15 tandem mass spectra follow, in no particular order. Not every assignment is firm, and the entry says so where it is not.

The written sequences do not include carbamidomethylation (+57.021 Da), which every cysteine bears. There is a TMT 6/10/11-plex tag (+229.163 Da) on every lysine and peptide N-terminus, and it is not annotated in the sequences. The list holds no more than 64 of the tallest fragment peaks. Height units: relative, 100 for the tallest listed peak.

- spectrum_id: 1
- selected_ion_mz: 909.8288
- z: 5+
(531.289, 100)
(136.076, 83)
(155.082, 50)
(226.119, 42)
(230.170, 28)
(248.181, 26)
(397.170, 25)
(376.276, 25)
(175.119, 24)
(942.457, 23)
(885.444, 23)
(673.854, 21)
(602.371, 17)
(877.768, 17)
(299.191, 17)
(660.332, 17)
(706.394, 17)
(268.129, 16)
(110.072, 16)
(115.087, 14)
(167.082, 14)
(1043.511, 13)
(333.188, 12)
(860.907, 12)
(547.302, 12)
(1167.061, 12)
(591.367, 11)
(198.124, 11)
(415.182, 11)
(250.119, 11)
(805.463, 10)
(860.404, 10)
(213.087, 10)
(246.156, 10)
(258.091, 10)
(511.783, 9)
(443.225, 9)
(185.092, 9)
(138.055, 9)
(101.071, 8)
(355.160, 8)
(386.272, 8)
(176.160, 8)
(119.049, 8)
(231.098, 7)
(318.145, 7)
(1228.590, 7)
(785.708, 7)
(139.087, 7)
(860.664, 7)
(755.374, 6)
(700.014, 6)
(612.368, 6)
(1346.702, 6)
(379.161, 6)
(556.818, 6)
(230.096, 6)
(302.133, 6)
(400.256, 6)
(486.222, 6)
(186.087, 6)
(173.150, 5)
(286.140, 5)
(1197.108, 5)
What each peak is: none made
Best match: no confident match

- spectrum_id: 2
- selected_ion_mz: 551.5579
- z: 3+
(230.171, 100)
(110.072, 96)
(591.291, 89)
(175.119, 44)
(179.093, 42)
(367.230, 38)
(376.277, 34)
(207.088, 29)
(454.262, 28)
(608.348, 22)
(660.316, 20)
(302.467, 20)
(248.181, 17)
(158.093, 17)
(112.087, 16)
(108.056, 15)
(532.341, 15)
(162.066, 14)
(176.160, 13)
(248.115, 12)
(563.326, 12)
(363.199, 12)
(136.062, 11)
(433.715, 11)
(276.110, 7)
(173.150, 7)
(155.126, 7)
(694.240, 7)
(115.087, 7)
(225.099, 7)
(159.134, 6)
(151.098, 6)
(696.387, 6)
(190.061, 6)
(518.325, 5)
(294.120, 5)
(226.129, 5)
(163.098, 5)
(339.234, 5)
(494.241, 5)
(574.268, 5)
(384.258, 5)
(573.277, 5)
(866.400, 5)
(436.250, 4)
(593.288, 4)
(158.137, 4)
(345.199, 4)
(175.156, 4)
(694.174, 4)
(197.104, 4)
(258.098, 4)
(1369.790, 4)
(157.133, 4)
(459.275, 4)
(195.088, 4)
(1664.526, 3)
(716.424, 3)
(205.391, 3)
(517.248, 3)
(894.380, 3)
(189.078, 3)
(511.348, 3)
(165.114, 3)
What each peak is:
ion	m/z
tag ion	230.171
imm H	110.072
y5	591.291
y1	175.119
b1	367.230
int. SH-H2O	207.088
b2	454.262
y1-NH3	158.093
imm R-NH3	112.087
a3	563.326
y3	363.199
int. SH	225.099
a1	339.234
y4	494.241
y5-NH3	574.268
y5-H2O	573.277
b2-H2O	436.250
int. SH-CO	197.104
Best match: HSHS(ph)HS(ph)PMSTR
P(correct): 98%
Not ruled out: none
PTMs: phosphorylation on S4 and phosphorylation on S6 | Cleavages seen: 6 of 10 | Taxon: Homo sapiens

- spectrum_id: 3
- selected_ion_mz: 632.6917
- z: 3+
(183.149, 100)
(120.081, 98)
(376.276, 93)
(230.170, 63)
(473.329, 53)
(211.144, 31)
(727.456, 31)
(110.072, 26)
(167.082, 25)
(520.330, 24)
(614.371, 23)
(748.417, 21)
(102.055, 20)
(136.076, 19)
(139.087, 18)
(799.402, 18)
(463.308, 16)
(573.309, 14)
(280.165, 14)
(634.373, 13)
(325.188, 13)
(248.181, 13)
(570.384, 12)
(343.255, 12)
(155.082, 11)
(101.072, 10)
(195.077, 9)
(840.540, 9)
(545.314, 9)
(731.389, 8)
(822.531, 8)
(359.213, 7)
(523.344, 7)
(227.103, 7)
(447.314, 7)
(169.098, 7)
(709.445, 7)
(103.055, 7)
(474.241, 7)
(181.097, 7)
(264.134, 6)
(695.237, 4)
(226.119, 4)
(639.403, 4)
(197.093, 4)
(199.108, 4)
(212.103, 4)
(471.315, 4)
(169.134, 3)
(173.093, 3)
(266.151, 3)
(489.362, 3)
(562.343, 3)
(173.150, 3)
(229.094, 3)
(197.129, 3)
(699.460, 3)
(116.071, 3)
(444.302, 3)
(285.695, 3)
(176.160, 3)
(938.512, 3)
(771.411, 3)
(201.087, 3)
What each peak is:
ion	m/z
y1	376.276
tag ion	230.170
b5-H3PO4	727.456
y3	520.330
b4-H3PO4	614.371
y5	748.417
y2	463.308
y4	634.373
int. PIN	325.188
b1	343.255
b6-H3PO4	840.540
y5-NH3	731.389
b2	444.302
b6	938.512
Best match: ITTS(ph)LLPINNGSK
P(correct): 70%
Not ruled out: ITT(ph)SLLPINNGSK (30%)
The peaks do not settle the modification site.
Taxon: Homo sapiens

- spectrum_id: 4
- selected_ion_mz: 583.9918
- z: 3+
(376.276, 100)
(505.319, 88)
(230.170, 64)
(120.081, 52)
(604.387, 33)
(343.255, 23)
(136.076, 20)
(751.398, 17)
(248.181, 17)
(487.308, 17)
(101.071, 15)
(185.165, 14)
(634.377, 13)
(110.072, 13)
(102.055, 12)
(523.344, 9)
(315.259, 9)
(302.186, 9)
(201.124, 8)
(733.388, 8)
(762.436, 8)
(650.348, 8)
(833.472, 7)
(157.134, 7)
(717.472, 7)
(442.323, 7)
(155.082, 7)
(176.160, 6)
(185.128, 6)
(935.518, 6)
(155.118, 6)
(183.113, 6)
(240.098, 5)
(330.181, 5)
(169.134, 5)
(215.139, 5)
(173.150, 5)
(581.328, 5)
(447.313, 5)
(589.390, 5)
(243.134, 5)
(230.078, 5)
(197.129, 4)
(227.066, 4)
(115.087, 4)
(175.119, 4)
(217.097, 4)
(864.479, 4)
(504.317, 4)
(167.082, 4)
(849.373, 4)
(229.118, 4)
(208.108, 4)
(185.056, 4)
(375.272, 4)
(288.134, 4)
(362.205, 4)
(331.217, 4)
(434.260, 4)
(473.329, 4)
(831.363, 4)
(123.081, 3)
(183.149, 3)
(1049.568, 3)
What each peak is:
ion	m/z
y1	376.276
y2	505.319
tag ion	230.170
imm F	120.081
y3	604.387
b5-H3PO4	751.398
y2-H2O	487.308
imm E	102.055
int. VE-CO	201.124
b4-H3PO4	650.348
int. LA-CO	157.134
y4	717.472
int. LA	185.128
b7-H3PO4	935.518
int. TL	215.139
b3	581.328
int. TL-H2O	197.129
b6-H3PO4	864.479
b5	849.373
int. VE	229.118
b2	434.260
b5-H2O	831.363
Best match: FGFS(ph)TLALVEK
P(correct): 85%
Not ruled out: FGFST(ph)LALVEK (15%)
The peaks do not settle the modification site.
PTMs: phosphorylation on S4 | Cleavages seen: 7 of 10 | Taxon: Homo sapiens

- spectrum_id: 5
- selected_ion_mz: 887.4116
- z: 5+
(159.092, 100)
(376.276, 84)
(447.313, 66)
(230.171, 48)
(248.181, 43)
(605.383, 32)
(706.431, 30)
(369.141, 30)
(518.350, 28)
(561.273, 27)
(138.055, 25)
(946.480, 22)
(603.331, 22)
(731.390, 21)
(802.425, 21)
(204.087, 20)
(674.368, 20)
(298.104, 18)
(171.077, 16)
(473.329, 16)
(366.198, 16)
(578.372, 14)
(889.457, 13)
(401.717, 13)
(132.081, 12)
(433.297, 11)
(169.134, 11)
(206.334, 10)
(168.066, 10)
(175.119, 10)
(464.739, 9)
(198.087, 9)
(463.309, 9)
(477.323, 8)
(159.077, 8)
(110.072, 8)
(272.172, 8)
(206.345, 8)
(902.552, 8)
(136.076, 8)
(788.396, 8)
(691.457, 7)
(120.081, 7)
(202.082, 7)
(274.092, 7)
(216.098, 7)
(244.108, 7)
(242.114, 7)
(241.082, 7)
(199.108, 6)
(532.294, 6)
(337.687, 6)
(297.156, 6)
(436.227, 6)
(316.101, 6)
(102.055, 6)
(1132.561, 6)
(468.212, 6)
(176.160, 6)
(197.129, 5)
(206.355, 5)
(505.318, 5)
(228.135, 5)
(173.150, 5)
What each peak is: none made
Best match: unknown

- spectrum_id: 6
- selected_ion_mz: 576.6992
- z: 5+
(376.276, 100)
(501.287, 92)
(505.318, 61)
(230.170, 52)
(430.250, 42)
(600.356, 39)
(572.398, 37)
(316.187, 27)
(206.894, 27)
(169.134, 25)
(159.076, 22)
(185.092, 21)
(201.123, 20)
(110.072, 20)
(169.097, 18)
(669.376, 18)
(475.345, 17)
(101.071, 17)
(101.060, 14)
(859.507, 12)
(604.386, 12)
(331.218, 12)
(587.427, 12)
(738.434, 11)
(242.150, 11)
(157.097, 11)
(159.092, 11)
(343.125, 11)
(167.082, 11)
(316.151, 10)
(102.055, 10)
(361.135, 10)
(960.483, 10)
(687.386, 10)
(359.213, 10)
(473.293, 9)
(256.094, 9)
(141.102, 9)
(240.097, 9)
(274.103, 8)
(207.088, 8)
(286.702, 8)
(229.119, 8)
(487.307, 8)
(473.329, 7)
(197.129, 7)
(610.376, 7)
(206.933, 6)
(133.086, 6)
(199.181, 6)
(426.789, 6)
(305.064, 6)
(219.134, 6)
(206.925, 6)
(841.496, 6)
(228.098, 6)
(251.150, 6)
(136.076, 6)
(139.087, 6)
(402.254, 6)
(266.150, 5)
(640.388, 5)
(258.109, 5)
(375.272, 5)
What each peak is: none made
Best match: no confident match

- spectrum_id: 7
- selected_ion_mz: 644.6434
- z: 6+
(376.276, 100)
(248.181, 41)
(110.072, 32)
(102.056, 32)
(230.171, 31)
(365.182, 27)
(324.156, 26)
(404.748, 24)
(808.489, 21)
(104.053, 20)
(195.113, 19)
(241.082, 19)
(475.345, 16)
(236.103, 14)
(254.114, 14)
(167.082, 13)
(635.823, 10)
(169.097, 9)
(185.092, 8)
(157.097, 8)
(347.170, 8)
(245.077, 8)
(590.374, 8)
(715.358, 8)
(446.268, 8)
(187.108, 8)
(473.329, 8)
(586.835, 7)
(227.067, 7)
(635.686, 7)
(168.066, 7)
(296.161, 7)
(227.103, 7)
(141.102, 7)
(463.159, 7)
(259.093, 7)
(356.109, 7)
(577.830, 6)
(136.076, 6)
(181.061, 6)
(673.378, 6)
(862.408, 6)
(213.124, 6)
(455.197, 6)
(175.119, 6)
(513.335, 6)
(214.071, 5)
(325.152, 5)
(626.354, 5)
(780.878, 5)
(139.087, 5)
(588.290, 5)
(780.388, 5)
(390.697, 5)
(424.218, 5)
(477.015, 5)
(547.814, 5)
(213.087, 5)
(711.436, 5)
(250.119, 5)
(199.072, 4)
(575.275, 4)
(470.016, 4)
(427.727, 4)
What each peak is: none made
Best match: not identified

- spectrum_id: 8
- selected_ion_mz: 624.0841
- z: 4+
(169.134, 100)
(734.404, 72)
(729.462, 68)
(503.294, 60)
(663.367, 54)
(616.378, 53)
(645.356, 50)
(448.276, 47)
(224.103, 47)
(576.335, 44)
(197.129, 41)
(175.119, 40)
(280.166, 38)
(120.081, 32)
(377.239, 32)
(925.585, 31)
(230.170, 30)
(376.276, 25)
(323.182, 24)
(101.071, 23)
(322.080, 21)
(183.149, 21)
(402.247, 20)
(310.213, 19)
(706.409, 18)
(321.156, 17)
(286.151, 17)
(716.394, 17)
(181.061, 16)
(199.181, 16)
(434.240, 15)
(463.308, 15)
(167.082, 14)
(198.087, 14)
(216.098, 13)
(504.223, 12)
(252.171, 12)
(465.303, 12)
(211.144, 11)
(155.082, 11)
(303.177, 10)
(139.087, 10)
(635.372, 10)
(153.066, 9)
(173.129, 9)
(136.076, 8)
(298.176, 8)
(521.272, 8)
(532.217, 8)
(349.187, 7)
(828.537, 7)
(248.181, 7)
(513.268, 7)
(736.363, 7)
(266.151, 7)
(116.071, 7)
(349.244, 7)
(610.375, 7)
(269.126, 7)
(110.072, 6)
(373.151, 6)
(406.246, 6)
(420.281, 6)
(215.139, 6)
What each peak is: none made
Best match: unidentified

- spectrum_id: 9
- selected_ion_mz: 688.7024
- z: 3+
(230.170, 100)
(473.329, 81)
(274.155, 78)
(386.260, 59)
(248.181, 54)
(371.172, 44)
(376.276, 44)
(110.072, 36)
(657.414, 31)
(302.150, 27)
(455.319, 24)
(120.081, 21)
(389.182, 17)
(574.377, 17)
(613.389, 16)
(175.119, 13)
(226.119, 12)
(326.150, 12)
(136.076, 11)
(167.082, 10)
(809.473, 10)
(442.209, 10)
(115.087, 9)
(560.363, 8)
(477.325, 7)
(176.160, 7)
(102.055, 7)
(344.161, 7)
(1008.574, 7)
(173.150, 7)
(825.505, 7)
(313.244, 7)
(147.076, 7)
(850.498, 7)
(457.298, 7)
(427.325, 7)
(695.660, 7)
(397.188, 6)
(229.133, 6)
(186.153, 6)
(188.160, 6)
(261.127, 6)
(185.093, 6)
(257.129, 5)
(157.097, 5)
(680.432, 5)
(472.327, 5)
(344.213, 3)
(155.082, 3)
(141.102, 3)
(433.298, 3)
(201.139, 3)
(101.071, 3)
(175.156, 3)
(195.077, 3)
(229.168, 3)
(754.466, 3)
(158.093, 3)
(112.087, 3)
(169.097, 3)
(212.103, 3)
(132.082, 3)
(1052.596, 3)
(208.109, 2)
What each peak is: none made
Best match: not identified

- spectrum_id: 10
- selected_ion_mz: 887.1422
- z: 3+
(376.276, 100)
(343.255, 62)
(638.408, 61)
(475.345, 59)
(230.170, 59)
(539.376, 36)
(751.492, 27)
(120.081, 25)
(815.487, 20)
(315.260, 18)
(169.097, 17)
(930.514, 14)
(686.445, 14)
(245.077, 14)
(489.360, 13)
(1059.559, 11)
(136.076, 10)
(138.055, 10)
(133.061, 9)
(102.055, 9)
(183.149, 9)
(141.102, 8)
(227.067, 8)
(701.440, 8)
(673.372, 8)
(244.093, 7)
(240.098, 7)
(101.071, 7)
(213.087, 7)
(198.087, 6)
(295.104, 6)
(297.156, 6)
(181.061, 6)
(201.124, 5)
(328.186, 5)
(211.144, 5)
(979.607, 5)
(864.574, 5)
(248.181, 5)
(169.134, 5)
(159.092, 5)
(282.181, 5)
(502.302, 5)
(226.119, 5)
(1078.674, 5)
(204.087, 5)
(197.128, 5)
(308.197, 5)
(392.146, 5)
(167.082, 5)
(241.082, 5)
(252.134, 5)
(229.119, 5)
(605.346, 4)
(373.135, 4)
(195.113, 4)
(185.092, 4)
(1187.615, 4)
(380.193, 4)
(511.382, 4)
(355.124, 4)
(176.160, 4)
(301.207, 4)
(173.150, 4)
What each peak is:
ion	m/z
y1	376.276
b1	343.255
y3	638.408
y2	475.345
tag ion	230.170
b3	539.376
y4	751.492
imm F	120.081
b5	815.487
a1	315.260
b6	930.514
b4	686.445
int. ED	245.077
b7	1059.559
imm Y	136.076
imm E	102.055
int. ED-H2O	227.067
imm Q	101.071
int. DI-CO	201.124
int. IVD	328.186
y6	979.607
y5	864.574
int. PV-CO	169.134
y7	1078.674
int. PV	197.128
int. FED	392.146
int. DI	229.119
int. DEQ	373.135
b8	1187.615
a3	511.382
int. DEQ-H2O	355.124
Best match: IPVFEDEQS(ph)NIVDILYVK
P(correct): 99%
Not ruled out: none
PTMs: phosphorylation on S9 | Cleavages seen: 14 of 17 | Taxon: Homo sapiens

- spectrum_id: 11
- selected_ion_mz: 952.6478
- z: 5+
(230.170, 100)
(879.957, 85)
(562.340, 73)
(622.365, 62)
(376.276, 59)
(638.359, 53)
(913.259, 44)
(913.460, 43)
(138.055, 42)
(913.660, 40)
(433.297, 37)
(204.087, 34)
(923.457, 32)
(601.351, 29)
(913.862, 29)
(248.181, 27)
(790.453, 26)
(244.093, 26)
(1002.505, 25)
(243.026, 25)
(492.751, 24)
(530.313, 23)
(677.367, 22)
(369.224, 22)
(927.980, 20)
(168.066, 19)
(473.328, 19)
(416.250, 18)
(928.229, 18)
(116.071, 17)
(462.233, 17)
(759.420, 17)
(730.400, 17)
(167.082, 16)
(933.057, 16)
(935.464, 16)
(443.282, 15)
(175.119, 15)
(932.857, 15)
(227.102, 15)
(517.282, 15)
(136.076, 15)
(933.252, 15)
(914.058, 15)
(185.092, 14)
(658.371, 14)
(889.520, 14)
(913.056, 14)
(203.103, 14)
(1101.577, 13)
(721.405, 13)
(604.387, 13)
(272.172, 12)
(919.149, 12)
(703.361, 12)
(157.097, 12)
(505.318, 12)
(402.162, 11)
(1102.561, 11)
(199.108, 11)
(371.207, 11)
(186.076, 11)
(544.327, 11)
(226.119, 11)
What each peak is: none made
Best match: not identified

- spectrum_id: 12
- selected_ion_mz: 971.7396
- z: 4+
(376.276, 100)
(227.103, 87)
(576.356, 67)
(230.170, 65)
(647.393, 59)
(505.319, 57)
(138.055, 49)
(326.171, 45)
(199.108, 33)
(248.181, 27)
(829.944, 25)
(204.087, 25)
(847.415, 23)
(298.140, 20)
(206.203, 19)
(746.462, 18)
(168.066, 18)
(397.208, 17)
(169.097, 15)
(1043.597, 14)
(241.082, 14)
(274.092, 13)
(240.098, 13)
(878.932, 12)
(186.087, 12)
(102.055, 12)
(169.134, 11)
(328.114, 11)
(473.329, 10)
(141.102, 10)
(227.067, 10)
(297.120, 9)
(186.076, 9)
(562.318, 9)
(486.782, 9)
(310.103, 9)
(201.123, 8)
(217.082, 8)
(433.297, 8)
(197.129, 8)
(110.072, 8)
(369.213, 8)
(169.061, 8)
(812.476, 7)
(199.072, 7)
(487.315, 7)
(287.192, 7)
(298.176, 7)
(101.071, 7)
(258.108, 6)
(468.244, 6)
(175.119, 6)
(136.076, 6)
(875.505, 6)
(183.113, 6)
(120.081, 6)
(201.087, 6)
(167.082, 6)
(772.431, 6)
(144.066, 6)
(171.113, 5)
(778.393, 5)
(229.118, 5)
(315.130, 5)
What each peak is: none made
Best match: unknown

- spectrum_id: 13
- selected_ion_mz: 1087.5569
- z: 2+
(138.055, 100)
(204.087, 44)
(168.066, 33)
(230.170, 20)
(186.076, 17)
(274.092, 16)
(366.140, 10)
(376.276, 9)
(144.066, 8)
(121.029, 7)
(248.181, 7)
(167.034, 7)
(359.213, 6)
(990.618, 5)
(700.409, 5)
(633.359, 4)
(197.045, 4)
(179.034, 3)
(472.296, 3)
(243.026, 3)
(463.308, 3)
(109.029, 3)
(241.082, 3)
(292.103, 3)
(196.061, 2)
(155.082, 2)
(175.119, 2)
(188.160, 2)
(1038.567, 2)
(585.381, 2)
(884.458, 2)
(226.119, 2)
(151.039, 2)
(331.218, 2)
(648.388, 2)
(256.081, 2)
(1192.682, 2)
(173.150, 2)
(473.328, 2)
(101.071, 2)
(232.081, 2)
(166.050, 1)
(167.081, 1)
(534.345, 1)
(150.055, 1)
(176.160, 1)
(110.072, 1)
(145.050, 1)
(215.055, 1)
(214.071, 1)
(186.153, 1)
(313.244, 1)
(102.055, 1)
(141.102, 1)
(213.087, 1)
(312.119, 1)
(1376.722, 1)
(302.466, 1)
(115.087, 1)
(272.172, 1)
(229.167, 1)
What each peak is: none made
Best match: no peptide assigned

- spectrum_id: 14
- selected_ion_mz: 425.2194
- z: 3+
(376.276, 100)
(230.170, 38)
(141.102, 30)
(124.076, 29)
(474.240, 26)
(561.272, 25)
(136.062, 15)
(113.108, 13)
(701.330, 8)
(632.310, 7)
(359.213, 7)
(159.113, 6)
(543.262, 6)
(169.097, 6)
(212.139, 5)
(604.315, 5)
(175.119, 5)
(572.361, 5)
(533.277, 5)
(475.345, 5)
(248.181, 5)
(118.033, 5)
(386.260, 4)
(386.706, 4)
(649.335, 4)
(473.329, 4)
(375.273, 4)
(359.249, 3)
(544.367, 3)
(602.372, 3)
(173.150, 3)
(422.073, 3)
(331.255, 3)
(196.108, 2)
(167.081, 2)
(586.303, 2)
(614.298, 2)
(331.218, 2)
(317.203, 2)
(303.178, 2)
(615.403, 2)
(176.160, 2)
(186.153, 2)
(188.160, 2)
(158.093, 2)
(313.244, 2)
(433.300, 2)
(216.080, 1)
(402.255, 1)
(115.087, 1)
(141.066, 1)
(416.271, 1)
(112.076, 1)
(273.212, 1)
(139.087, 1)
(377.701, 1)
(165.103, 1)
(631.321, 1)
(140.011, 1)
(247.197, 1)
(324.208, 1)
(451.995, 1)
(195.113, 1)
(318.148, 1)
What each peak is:
ion	m/z
y1	376.276
tag ion	230.170
b2	474.240
b3	561.272
b5-H3PO4	701.330
b4	632.310
b1	359.213
b3-H2O	543.262
a4	604.315
a3	533.277
y2	475.345
y1-NH3	359.249
y3-H3PO4	544.367
b4-H2O	614.298
a1	331.218
y4-H3PO4	615.403
Best match: EDSAS(ph)VK
P(correct): 99%
Not ruled out: none
PTMs: phosphorylation on S5 | Cleavages seen: 6 of 6 | Taxon: Homo sapiens

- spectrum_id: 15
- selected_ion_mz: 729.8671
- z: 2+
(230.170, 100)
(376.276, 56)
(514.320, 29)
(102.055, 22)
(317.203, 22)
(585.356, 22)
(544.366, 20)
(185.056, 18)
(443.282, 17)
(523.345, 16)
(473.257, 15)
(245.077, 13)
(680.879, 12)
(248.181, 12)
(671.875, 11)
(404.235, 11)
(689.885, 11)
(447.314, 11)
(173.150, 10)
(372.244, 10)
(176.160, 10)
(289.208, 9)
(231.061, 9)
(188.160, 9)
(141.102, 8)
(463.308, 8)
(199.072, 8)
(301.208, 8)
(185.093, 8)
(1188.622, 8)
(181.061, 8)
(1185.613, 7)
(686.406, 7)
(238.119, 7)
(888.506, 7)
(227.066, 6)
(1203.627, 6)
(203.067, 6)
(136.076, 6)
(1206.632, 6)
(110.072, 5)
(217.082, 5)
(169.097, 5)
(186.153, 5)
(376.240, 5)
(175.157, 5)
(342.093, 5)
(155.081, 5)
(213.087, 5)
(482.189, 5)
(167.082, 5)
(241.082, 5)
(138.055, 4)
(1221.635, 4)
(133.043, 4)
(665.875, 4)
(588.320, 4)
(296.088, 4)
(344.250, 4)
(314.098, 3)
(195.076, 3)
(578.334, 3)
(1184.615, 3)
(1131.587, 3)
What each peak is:
ion	m/z
tag ion	230.170
y1	376.276
b1	317.203
y2	523.345
b3-H3PO4	473.257
prec-H3PO4++	680.879
b2	404.235
a1	289.208
y3	686.406
y5	888.506
imm Y	136.076
a2	376.240
Best match: SSS(ph)TTYFK
P(correct): 95%
Not ruled out: none
PTMs: phosphorylation on S3 | Cleavages seen: 6 of 7 | Taxon: Homo sapiens

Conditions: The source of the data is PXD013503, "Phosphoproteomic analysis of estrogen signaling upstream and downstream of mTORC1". Derived from Homo sapiens. Measurements were performed with Q Exactive as the instrument.